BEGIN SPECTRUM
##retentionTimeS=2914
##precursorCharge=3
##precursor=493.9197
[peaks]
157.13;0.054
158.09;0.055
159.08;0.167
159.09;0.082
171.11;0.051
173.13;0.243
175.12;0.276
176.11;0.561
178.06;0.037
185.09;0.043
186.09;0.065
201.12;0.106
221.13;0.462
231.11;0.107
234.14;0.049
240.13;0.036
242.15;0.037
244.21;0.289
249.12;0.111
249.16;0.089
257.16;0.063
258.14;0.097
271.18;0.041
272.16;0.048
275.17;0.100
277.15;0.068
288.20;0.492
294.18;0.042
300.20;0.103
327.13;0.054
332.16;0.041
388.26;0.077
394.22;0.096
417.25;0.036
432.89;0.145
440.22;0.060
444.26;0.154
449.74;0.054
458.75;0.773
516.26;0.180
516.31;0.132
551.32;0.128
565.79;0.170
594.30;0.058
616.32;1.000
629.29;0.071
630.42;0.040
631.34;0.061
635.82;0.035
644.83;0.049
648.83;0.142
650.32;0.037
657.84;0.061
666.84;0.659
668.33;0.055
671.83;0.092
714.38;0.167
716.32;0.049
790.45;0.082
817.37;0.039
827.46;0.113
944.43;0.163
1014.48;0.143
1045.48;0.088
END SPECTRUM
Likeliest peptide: FTTVDERDVELR 99%
Mods: none
Precursor error: +0.5 ppm
Matched intensity: 57%
Cleavages seen: 11 of 11
From protein: Ras-related protein Rab (EHI_177520, A0A8U0WPU0)
Location: 50-61
Measured neutral mass: 1478.737 Da
Order taken from the database: none
Annotation: 158.09 -> y1-NH3 | 173.13 -> int. TV-CO | 175.12 -> y1 | 201.12 -> int. TV | 221.13 -> a2 | 231.11 -> b2-H2O | 249.12 -> b2 | 271.18 -> y2-NH3 | 288.20 -> y2 | 332.16 -> b3-H2O | 394.22 -> y6 2+ | 417.25 -> y3 | 449.74 -> y7-H2O 2+ | 458.75 -> y7 2+ | 516.26 -> y8 2+ | 516.31 -> y4 | 565.79 -> y9 2+ | 616.32 -> y10 2+ | 631.34 -> y5 | 657.84 -> y11-H2O 2+ | 666.84 -> y11 2+ | 1014.48 -> y8-NH3

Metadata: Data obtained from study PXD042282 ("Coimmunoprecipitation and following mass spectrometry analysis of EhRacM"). The sample was sourced from Entamoeba histolytica HM-1:IMSS. The sample: strain: HM-1:IMSS; material: trophozoites; genotype: empty vector (pEhEx-HA mock); treatment: DSP crosslinking; medium: BIS medium; extract: anti-HA co-immunoprecipitation eluate. Enzyme: trypsin. The mass spectrometer was Orbitrap Fusion Lumos.